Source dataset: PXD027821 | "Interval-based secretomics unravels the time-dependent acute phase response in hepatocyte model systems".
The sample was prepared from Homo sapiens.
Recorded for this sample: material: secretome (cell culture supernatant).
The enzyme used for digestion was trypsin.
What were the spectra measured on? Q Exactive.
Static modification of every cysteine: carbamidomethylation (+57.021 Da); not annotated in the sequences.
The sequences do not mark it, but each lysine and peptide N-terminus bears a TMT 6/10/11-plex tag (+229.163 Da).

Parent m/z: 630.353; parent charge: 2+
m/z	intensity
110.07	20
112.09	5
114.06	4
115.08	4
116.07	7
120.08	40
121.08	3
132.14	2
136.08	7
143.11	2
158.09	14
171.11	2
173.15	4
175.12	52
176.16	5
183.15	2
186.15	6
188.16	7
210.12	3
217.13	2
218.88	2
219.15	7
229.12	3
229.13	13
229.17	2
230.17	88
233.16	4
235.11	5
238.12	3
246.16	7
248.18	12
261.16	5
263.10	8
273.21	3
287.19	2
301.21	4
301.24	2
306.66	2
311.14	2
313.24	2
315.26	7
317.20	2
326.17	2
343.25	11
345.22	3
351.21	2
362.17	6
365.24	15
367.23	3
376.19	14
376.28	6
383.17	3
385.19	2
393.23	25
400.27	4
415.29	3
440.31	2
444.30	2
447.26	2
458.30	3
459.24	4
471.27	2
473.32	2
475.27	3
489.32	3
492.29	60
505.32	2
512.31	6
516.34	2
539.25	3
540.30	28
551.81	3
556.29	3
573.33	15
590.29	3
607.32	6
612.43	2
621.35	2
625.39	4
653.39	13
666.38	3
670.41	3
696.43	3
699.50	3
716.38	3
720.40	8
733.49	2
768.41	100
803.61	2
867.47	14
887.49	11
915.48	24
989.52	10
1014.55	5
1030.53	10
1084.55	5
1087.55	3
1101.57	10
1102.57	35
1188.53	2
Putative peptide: YFIDFVAR
Estimated confidence: 99%
Alternative assignments: none
Modified residues: only the fixed ones | Elemental formula: C59[13C]4H91N12[15N]O14 | Monoisotopic mass: 1258.6913 Da | From protein: Kininogen-1 (KNG1, P01042) | Residues: 317-324
Marked peaks: Imm-R-17 at 112.09 | Imm-F at 120.08 | Imm-Y at 136.08 | y1-17 at 158.09 | y1 at 175.12 | int. ID at 229.12 | y2-17 at 229.13 | intact tag at 230.17 | int. FI-28 at 233.16 | int. DF-28 at 235.11 | y2 at 246.16 | int. FI at 261.16 | int. DF at 263.10 | int. DFV at 362.17 | a1 at 365.24 | int. FID at 376.19 | b1 at 393.23 | y4-17 at 475.27 | y4 at 492.29 | a2 at 512.31 | b2 at 540.30 | y5-17 at 590.29 | y5 at 607.32 | precursor-18^2+ at 621.35 | a3 at 625.39 | b3 at 653.39 | y6 at 720.40 | b4 at 768.41 | y7 at 867.47 | a5 at 887.49 | b5 at 915.48 | b6 at 1014.55